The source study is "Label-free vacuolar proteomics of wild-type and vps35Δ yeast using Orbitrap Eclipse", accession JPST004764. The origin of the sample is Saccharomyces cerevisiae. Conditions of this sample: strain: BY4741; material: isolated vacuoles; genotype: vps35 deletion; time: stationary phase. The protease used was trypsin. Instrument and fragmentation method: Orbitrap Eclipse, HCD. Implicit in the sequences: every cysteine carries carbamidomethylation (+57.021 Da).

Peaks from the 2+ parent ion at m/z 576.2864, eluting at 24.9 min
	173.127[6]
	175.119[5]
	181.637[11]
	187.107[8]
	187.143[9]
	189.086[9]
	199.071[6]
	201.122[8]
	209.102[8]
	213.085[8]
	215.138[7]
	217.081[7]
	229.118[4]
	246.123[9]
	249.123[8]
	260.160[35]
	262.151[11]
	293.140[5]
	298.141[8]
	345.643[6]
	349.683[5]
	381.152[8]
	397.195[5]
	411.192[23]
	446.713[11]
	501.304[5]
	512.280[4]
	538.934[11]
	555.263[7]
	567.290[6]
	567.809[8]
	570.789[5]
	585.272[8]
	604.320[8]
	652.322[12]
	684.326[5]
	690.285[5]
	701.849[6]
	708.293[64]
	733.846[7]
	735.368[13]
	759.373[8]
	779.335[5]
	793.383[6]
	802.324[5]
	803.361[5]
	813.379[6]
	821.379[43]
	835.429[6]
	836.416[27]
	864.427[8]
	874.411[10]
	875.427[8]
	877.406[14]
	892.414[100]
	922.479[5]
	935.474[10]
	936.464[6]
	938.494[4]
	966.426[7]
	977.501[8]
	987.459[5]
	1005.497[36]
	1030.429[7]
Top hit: AHGDPTEIAIQ (confidence 99%)
Elemental formula: C49H78N14O18; Cleavages seen: 6 of 10; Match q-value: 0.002; Precursor neutral mass: 1150.558 Da; Termini: one end was not made by the enzyme
Matched peaks: 209.102: b2 | 213.085: int(DP) | 260.160: y2 | 345.643: b7-H2O^2 | 381.152: b4 | 411.192: b8^2 | 446.713: b9^2 | 690.285: b7-H2O | 708.293: b7 | 793.383: a8 | 803.361: b8-H2O | 821.379: b8 | 874.411: b9-H2O | 892.414: b9 | 977.501: a10 | 1005.497: b10